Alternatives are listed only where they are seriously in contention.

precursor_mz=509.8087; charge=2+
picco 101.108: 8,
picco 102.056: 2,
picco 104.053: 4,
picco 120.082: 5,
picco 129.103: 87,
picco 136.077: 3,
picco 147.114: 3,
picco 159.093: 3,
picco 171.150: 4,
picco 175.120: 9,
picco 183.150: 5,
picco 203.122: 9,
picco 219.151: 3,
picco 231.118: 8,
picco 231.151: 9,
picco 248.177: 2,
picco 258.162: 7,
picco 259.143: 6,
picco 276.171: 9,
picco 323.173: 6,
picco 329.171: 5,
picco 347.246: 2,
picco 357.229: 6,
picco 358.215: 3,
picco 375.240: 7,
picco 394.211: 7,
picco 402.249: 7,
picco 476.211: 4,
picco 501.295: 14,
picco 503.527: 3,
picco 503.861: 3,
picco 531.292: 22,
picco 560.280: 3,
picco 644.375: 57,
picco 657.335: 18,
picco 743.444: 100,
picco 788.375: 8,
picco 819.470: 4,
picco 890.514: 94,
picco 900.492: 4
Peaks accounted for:
- a1, 101.108
- imm E, 102.056
- imm F, 120.082
- y1, 175.120
- a2, 248.177
- b2-H2O, 258.162
- b2-NH3, 259.143
- b2, 276.171
- a3, 347.246
- b3-H2O, 357.229
- b3-NH3, 358.215
- b3, 375.240
- y3, 402.249
- parent-NH3^2, 501.295
- y4, 531.292
- y5, 644.375
- y6, 743.444
- y7, 890.514
Call: KFVIEQVR
Probability correct: 99%
Mods: none | Monoisotopic mass: 1017.5971 Da | Precursor mass error: +5.6 ppm | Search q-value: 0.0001 | Protein: Fumarate hydratase subunit alpha (SAMN02745219_00424, A0A1M6BKT2) | Position in protein: 169-176

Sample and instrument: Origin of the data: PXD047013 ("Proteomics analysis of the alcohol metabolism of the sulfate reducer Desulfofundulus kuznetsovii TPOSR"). Organism: Desulfofundulus sp. TPOSR. Recorded for this sample: strain: TPOSR (DSM 110707); genome: GCF_011393055.1; material: cells; treatment: lactate (20 mM) as electron donor; time: mid-exponential phase. Peptides were generated by digestion with trypsin. Peptides were fragmented with HCD and the spectra were recorded on Orbitrap Exploris 480.